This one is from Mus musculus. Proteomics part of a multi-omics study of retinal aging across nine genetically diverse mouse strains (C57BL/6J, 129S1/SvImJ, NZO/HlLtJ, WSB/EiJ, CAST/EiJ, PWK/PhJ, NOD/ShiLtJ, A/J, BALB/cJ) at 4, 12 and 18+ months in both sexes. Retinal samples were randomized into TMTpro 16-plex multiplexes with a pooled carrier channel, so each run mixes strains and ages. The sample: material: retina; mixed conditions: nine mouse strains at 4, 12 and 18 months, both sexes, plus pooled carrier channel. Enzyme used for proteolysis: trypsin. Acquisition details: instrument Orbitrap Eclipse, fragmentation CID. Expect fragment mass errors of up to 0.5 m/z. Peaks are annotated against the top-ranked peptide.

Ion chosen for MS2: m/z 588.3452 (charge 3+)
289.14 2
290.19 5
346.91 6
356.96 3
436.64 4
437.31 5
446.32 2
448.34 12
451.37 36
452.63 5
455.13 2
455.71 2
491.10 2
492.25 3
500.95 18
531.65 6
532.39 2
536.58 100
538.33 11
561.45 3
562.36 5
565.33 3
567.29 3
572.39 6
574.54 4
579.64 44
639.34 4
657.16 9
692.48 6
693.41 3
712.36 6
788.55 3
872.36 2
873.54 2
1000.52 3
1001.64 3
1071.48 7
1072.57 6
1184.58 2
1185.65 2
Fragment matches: 290.19 y2++, 346.91 y3++, 446.32 y5++, 451.37 y1, 500.95 b5++, 536.58 b6++, 561.45 y2-H2O, 562.36 y2-NH3, 565.33 b2, 657.16 b8++, 692.48 y3, 693.41 y3 M+1, 712.36 b3, 872.36 b4, 1000.52 b5, 1071.48 b6, 1072.57 b6 M+1, 1184.58 b7
Top candidate: (+304.21)-LFFC(+57.02)QALQK(+304.21)
Estimated probability: 99%
Mods: a TMTpro tag on the N-terminus, carbamidomethylation on C4 and a TMTpro tag on K9
Chemical formula: C70[13C]14H133N15[15N]4O19S
Calculated monoisotopic mass: 1762.0097 Da
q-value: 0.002
Order not shown by the fragments: L1-F2